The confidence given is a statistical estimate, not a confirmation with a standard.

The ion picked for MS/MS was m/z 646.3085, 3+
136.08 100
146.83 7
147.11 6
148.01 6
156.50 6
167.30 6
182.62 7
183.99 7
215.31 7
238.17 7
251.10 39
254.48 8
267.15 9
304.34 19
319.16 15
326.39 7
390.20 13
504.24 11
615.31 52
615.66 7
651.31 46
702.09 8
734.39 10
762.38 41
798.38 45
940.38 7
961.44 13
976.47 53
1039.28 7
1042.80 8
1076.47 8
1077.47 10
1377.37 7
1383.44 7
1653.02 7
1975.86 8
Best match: SRLEEFVDYFFNAGDK, probability 99%
Elemental formula: C89H125N21O28
Error: +1.7 ppm
Matched intensity: 68%
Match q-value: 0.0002
Precursor neutral mass: 1935.904 Da
Residues the ladder does not order: S1-E5, G14-D15
Peak identities: y1 147.11, y3 319.16, y4 390.20, y5 504.24, y6 651.31, y7 798.38, y8 961.44, y9 1076.47, b5 615.31, b6 762.38, b8 976.47, a6 734.39, immonium Y 136.08, y9 M+1 1077.47

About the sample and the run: Cleavage enzyme: trypsin. Spectra were acquired on Q Exactive.